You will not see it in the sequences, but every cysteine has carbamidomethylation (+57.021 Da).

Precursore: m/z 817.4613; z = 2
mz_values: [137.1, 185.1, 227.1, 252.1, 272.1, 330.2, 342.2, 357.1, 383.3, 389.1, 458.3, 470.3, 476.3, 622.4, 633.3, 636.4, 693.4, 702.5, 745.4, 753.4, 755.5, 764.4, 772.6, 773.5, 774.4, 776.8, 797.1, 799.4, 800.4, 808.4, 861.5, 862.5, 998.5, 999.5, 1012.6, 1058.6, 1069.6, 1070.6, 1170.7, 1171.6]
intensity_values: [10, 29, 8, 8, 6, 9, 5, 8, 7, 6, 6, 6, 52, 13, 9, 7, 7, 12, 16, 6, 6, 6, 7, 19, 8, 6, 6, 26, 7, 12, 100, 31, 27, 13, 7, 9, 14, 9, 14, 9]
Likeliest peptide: K(+8.01)DVLTAHPAAPGPVSR(+10.01), near certain, 99%
Mods: a heavy SILAC label on K1 and a heavy SILAC label on R16 | Chemical formula: C59[13C]12H118N16[15N]6O21 | Calculated mass: 1632.9067 Da | Error: +0.9 ppm | Explained intensity: 65% | Backbone bonds with an ion: 10 of 15 | Neutral mass: 1632.908 Da | Residues whose order the peaks leave open: K1-D2, V3-L4, P11-V14
Identified fragments: {"185.1": "y1", "252.1": "b2", "272.1": "y2", "622.4": "y6", "633.3": "y13-H2O(2+)", "636.4": "b6", "693.4": "y7", "745.4": "a7", "755.5": "b7-H2O", "764.4": "y8", "773.5": "b7", "774.4": "b7 13C", "808.4": "parent-H2O(2+)", "861.5": "y9", "862.5": "y9 13C", "998.5": "y10", "999.5": "y10 13C", "1012.6": "b10", "1069.6": "y11", "1070.6": "y11 13C", "1170.7": "y12", "1171.6": "y12 13C"}

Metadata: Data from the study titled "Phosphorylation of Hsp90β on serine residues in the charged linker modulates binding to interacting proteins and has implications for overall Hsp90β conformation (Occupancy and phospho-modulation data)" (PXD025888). This one is from Homo sapiens. Spectrometer: Orbitrap Fusion. Fragment tolerance: 0.5 m/z.